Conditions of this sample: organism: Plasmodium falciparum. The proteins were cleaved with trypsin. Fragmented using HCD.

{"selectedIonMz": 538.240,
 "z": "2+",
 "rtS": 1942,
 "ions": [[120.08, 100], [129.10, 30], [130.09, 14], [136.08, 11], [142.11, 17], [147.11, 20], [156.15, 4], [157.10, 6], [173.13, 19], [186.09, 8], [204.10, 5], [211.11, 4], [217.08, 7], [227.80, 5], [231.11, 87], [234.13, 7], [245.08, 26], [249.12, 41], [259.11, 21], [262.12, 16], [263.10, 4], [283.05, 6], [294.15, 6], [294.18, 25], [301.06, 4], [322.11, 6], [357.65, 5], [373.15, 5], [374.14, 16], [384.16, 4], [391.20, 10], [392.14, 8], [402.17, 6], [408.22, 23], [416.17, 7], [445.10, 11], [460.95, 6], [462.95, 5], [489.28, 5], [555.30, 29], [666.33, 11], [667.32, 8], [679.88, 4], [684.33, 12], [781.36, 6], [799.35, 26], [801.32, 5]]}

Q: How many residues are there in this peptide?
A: Its length is 8 residues.

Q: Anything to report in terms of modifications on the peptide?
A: No, nothing to report.

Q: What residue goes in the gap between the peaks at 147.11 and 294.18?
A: A gap of 147.07 fits phenylalanine (F), residue mass 147.07.

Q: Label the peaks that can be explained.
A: y1+ +K at 147.11, y2+ +F at 294.18, y3+ +N at 408.22, y4+ +F at 555.30, y5+ +E at 684.33, y6+ +D at 799.35, b3+ +EFD at 392.14, y1-H2O+ at 129.10, y1-NH3+ at 130.09, y3-NH3+ at 391.20, y5-H2O+ at 666.33, y6-H2O+ at 781.36, b2-H2O+ at 259.11, b3-H2O+ at 374.14, a2+ at 249.12, int. DE-CO at 217.08, int. FN-CO at 234.13, int. DE at 245.08, int. FN at 262.12, int. FD at 263.10, Imm-F at 120.08

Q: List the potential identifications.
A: {"EFDEFNFK": 0.99}

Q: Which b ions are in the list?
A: b3.